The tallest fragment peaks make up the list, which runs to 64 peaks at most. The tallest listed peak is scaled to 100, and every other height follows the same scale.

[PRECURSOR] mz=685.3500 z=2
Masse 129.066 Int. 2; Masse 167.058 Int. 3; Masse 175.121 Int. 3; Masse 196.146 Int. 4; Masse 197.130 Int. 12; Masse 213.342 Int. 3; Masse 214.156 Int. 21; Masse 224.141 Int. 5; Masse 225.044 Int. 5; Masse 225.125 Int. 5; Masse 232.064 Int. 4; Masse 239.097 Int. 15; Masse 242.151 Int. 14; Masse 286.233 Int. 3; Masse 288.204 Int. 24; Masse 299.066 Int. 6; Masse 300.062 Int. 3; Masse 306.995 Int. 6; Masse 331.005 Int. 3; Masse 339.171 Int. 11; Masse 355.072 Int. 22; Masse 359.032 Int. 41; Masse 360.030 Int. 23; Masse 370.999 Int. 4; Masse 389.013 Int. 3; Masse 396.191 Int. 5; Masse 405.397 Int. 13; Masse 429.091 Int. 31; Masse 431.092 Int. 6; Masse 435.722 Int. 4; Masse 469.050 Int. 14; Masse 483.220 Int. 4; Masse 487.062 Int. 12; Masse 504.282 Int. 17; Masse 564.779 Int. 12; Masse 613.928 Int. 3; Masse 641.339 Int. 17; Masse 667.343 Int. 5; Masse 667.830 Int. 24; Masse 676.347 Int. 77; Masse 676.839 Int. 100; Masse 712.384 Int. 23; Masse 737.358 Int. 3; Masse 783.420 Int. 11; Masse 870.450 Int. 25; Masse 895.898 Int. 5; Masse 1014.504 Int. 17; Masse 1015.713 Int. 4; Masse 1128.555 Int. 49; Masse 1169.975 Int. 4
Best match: QLNGSSAAHSEIR
Certainty: 99%
Modified residues: none | Calculated mass: 1368.6746 Da | Error: +7.9 ppm | Protein: Protein FAM118B (FAM118B, Q9BPY3) | Species: Homo sapiens
Fragment ions:
Masse 129.066 Int. 2 = unknown; Masse 167.058 Int. 3 = unknown; Masse 175.121 Int. 3 = y1; Masse 196.146 Int. 4 = unknown; Masse 197.130 Int. 12 = unknown; Masse 213.342 Int. 3 = unknown; Masse 214.156 Int. 21 = a2; Masse 224.141 Int. 5 = b2-H2O; Masse 225.044 Int. 5 = unknown; Masse 225.125 Int. 5 = b2-NH3; Masse 232.064 Int. 4 = unknown; Masse 239.097 Int. 15 = unknown; Masse 242.151 Int. 14 = b2; Masse 286.233 Int. 3 = unknown; Masse 288.204 Int. 24 = y2; Masse 299.066 Int. 6 = unknown; Masse 300.062 Int. 3 = unknown; Masse 306.995 Int. 6 = unknown; Masse 331.005 Int. 3 = unknown; Masse 339.171 Int. 11 = b3-NH3; Masse 355.072 Int. 22 = unknown; Masse 359.032 Int. 41 = unknown; Masse 360.030 Int. 23 = unknown; Masse 370.999 Int. 4 = unknown; Masse 389.013 Int. 3 = unknown; Masse 396.191 Int. 5 = b4-NH3; Masse 405.397 Int. 13 = unknown; Masse 429.091 Int. 31 = unknown; Masse 431.092 Int. 6 = unknown; Masse 435.722 Int. 4 = y8++; Masse 469.050 Int. 14 = unknown; Masse 483.220 Int. 4 = b5-NH3; Masse 487.062 Int. 12 = unknown; Masse 504.282 Int. 17 = y4; Masse 564.779 Int. 12 = y11++; Masse 613.928 Int. 3 = unknown; Masse 641.339 Int. 17 = y5; Masse 667.343 Int. 5 = unknown; Masse 667.830 Int. 24 = unknown; Masse 676.347 Int. 77 = precursor-H2O++; Masse 676.839 Int. 100 = precursor-NH3++; Masse 712.384 Int. 23 = y6; Masse 737.358 Int. 3 = unknown; Masse 783.420 Int. 11 = y7; Masse 870.450 Int. 25 = y8; Masse 895.898 Int. 5 = unknown; Masse 1014.504 Int. 17 = y10; Masse 1015.713 Int. 4 = unknown; Masse 1128.555 Int. 49 = y11; Masse 1169.975 Int. 4 = unknown

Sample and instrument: Taxonomy: Homo sapiens. The spectra were recorded with HCD fragmentation.